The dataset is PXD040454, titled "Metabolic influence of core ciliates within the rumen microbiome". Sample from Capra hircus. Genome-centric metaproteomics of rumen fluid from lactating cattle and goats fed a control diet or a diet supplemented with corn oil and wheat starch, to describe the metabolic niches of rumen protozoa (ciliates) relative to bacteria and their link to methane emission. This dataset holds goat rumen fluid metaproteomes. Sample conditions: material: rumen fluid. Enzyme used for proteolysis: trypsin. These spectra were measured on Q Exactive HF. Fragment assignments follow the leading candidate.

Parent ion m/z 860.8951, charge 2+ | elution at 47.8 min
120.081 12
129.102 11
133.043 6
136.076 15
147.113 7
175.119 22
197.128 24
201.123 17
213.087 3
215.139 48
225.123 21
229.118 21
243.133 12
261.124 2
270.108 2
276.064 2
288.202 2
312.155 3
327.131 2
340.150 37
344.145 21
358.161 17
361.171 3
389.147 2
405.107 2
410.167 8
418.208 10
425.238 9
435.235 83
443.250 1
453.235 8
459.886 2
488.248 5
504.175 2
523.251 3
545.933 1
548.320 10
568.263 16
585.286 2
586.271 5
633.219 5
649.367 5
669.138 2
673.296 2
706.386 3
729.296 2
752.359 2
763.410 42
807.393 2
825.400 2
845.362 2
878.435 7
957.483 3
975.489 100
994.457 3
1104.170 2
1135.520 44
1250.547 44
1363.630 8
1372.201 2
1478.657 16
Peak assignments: 975.489: y9 | 435.235: y3 | 215.139: a2 | 1135.520: y10 | 1250.547: y11 | 763.410: y7 | 340.150: b3-H2O | 175.119: y1 | 229.118: ID internal | 225.123: b2-H2O | 344.145: DLD internal | 201.123: ID-CO internal | 358.161: b3 | 568.263: y10++ | 1478.657: y13 | 136.076: imm. Y | 243.133: b2 | 418.208: y3-NH3 | 548.320: y4 | 1363.630: y12 | 453.235: b4-H2O | 878.435: y8 | 133.043: imm. C(cam) | 586.271: b5 | 488.248: y9++ | 649.367: y5 | 213.087: PD internal | 706.386: y6 | 957.483: y9-H2O | 276.064: DC[+57.0215] internal | 389.147: LDC[+57.0215] internal | 327.131: PDGG internal | 261.124: PY internal | 270.108: PDG internal | 504.175: DLDC[+57.0215] internal
Match: EIDLDC[+57.0215]PDGGTIPYR (firm)
Modified residues: carbamidomethylation on C6
Chemical formula: C73H113N19O27S
Error: -1.0 ppm
Share of listed intensity explained: 85%
Backbone bonds with an ion: 12 of 14
Protein's organism: Capra hircus
Neutral mass: 1719.776 Da